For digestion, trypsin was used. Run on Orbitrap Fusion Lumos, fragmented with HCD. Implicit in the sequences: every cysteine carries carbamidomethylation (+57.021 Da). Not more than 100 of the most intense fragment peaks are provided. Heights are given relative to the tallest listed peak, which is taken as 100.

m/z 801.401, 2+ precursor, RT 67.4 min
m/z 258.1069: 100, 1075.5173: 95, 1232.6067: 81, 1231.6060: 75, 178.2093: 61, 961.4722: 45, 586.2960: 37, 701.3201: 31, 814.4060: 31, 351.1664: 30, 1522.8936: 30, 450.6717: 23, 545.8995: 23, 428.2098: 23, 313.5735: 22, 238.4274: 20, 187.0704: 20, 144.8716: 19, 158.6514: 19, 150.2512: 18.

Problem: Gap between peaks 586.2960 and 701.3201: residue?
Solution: The two peaks differ by 115.0241; this matches aspartate (D), residue mass 115.0269.

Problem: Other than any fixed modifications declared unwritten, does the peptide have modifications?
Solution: No, none.

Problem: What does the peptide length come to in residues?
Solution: A total of 14 residues.

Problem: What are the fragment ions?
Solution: y_4 586.30; y_5 701.32; y_6 814.41; y_7 961.47; y_8 1075.52; y_10 1231.61; b_2 187.07; b_3 258.11; b_5 428.21; y_10 M+1 1232.61

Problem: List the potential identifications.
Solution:
* ADAIGVNFIDTYFR | 0.99

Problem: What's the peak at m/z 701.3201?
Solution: The identity of the m/z 701.3201 peak is y_5: the last 5 residues (DTYFR), charge 1+.

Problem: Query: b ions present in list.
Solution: b2, b3 and b5.

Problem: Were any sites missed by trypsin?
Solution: There are none.

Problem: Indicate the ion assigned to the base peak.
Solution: The ion at m/z 258.1069 is b_3, corresponding to the first 3 residues (ADA), charge 1+.